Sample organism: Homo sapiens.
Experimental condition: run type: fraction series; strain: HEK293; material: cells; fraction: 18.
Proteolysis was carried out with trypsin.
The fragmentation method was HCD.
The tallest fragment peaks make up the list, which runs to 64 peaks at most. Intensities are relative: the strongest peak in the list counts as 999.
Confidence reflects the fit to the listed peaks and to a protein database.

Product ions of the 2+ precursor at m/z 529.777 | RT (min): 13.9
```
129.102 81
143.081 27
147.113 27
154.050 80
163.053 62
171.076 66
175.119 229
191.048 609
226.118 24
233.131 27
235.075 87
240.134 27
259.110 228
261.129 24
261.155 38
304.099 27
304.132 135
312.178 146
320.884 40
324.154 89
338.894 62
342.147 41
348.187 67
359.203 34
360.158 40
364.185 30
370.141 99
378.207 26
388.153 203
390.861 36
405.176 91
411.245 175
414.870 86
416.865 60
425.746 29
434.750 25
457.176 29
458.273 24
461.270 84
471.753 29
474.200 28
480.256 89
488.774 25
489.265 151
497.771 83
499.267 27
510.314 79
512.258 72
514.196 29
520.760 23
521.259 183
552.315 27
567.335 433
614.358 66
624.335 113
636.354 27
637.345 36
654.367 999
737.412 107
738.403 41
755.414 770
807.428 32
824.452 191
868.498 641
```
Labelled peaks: y1 = 175.12, y2 = 312.18, y3 = 411.25, y4 = 510.31, y5 = 567.34, y6 = 654.37, y7 = 755.41, y7++ = 378.21, y8 = 868.50, y8++ = 434.75, b1 = 191.05, b2 = 304.13, b3 = 405.18, y6-H2O = 636.35, y6-NH3 = 637.35, y8-H2O++ = 425.75, b2-CH4SO = 240.13, b4-H2O = 474.20, a1 = 163.05, p-CH4SO++ = 497.77, p-NH3++ = 521.26
Putative peptide: [+43.0058]-M[+15.9949]LTSGVVHR
Confidence: almost certain
Calculated mass: 1057.5339 Da
Matched intensity: 63%
Organism: Homo sapiens
Precursor neutral mass: 1057.539 Da
Order taken from the database: none